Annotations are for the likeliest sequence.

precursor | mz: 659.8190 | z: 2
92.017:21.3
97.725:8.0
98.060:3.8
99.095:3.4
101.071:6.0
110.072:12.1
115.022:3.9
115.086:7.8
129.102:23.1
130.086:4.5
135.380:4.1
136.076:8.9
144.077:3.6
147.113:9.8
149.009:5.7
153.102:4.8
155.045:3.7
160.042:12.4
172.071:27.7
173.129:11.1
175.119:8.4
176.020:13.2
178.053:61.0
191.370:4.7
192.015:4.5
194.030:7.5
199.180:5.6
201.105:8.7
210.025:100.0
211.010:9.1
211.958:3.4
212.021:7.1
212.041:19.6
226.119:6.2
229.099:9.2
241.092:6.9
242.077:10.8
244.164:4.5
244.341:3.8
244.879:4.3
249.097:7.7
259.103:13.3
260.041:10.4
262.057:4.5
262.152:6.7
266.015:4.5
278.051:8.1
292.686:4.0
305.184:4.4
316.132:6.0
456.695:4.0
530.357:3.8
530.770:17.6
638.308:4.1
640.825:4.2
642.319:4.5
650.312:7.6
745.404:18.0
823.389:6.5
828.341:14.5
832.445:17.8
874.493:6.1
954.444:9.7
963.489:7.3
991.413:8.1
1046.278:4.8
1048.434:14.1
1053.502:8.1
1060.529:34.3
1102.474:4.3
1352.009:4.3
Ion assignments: y1 +K = 147.113, y3 +AS = 305.184, y7 = 745.404, y8 +S = 832.445, y9 +M = 963.489, y10 +P = 1060.529, y10 2+ = 530.770, b2 +NG = 172.071, b3 +S = 259.103, y1-H2O = 129.102, y1-NH3 = 130.086, b2-NH3 = 155.045, b3-H2O = 241.092, b3-NH3 = 242.077, a2 = 144.077, int SPM = 316.132
Putative IDs:
1) NGSPMSPTEIASK (confidence 99%)
PTMs: none
Precursor error: -0.0 ppm
Share of listed intensity explained: 28%
Stretches of unproven order: N1-G2, P7-I10, A11-S12

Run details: The analysed material came from Arabidopsis thaliana. enzyme=trypsin.